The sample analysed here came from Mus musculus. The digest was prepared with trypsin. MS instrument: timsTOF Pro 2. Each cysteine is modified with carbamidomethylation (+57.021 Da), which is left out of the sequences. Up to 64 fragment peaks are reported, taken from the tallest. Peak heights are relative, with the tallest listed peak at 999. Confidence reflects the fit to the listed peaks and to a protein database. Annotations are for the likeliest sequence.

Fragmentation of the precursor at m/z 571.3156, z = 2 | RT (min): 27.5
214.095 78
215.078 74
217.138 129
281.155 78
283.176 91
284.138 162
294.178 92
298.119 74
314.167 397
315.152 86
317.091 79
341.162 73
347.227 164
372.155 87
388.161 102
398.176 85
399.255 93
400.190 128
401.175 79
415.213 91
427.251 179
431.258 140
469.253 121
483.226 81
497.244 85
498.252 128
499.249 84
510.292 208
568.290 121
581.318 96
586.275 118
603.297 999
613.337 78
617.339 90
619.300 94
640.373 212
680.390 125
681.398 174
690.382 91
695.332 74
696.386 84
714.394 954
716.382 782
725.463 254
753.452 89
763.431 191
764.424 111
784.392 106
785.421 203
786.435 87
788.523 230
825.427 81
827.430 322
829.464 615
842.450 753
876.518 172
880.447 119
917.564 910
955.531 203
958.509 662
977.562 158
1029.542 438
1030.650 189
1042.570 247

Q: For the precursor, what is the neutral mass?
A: 1140.617 Da = 2 × (m/z − 1.00728).

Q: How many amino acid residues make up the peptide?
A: Peptide length = 12 residues.

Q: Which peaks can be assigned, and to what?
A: 431.258 y5+, 617.339 y6+ +W, 714.394 y7+ +P, 785.421 y8+ +A, 842.450 y9+ +G, 955.531 y10+ +L, 1042.570 y11+ +S, 825.427 b9+

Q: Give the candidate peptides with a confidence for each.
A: VSLGAPWGGVAK, very high

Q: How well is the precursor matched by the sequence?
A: The theoretical value, m/z 571.3218, yields a relative error of -10.9 ppm.

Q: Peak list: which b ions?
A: b9.

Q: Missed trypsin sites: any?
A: None present.